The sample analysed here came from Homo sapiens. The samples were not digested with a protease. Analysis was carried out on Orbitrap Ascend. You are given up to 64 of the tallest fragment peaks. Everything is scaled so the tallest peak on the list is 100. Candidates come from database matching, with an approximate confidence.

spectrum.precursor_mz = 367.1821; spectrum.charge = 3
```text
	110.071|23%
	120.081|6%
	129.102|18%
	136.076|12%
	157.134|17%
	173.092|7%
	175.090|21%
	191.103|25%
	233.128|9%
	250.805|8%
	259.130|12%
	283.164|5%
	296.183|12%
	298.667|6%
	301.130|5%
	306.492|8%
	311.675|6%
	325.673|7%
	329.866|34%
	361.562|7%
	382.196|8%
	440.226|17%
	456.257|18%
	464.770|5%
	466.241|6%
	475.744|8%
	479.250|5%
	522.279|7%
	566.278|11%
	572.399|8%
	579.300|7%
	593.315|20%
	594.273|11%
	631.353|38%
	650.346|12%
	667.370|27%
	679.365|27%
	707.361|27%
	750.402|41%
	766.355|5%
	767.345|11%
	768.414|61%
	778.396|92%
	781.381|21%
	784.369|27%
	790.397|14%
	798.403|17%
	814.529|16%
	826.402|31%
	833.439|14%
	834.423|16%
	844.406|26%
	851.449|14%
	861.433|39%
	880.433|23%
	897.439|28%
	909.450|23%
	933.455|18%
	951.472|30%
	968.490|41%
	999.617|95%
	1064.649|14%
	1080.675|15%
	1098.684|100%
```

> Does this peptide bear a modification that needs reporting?
None.

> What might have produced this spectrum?
MALDRHGQTA (98%)

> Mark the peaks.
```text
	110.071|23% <imm(H)>
	120.081|6% <?>
	129.102|18% <?>
	136.076|12% <?>
	157.134|17% <?>
	173.092|7% <y2-H2O>
	175.090|21% <a2>
	191.103|25% <y2>
	233.128|9% <?>
	250.805|8% <?>
	259.130|12% <?>
	283.164|5% <?>
	296.183|12% <?>
	298.667|6% <?>
	301.130|5% <?>
	306.492|8% <?>
	311.675|6% <?>
	325.673|7% <?>
	329.866|34% <?>
	361.562|7% <?>
	382.196|8% <?>
	440.226|17% <y8-H2O 2+>
	456.257|18% <int. ALDR>
	464.770|5% <?>
	466.241|6% <?>
	475.744|8% <y9-H2O 2+>
	479.250|5% <int. RHGQ>
	522.279|7% <int. LDRH>
	566.278|11% <?>
	572.399|8% <?>
	579.300|7% <?>
	593.315|20% <?>
	594.273|11% <?>
	631.353|38% <?>
	650.346|12% <?>
	667.370|27% <?>
	679.365|27% <?>
	707.361|27% <?>
	750.402|41% <?>
	766.355|5% <y7-H2O>
	767.345|11% <y7-NH3>
	768.414|61% <?>
	778.396|92% <?>
	781.381|21% <b7>
	784.369|27% <y7>
	790.397|14% <?>
	798.403|17% <?>
	814.529|16% <?>
	826.402|31% <?>
	833.439|14% <?>
	834.423|16% <?>
	844.406|26% <?>
	851.449|14% <?>
	861.433|39% <?>
	880.433|23% <y8-NH3>
	897.439|28% <y8>
	909.450|23% <b8>
	933.455|18% <?>
	951.472|30% <y9-NH3>
	968.490|41% <y9>
	999.617|95% <?>
	1064.649|14% <?>
	1080.675|15% <?>
	1098.684|100% <?>
```

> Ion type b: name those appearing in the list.
b7 and b8.

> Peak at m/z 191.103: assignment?
The peak at m/z 191.103 is assigned to y2, which represents the last 2 residues (TA), charge 1+.